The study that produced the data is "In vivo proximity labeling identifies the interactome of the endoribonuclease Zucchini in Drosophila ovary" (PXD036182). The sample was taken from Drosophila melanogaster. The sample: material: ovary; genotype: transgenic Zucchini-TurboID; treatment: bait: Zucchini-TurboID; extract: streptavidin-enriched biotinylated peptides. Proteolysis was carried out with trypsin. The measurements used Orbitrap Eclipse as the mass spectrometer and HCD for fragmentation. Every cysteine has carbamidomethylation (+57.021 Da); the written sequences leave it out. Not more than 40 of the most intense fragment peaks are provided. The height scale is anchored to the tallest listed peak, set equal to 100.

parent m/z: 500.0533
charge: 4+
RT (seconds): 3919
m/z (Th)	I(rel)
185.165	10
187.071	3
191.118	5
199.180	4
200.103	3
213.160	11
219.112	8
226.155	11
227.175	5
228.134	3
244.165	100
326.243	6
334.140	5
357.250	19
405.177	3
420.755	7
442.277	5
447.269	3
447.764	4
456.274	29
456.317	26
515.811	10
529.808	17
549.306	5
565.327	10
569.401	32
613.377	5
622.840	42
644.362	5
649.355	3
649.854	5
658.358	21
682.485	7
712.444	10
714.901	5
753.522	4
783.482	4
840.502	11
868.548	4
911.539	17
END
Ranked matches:
  GKSRLAVQAFADALLVIPK, very strong
Modified residues: none; Formula: C92H157N25O24; Bonds covered: 12 of 18; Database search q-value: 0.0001; From protein: Chaperonin containing TCP1 subunit 6 (CCT6, Q9VXQ5); Residues: 433-451; Organism: Drosophila melanogaster; Residues whose order the peaks leave open: G1-A6, P18-K19
Matched peaks:
* 185.17 = internal LV-28
* 187.07 = internal AD
* 191.12 = internal AF-28
* 199.18 = internal LL-28
* 200.10 = internal QA
* 213.16 = internal LV
* 219.11 = internal AF
* 226.16 = y2-18
* 227.18 = internal LL
* 228.13 = internal VQ
* 244.17 = y2
* 326.24 = internal LLV
* 334.14 = internal FAD
* 357.25 = y3
* 405.18 = internal AFAD
* 420.76 = b8^2
* 447.27 = b9-18^2
* 447.76 = b9-17^2
* 456.27 = b9^2
* 456.32 = y4
* 529.81 = b10^2
* 565.33 = b11^2
* 569.40 = y5
* 613.38 = b6
* 622.84 = b12^2
* 649.36 = b13-18^2
* 658.36 = b13^2
* 682.49 = y6
* 712.44 = b7
* 714.90 = b14^2
* 753.52 = y7
* 840.50 = b8
* 868.55 = y8
* 911.54 = b9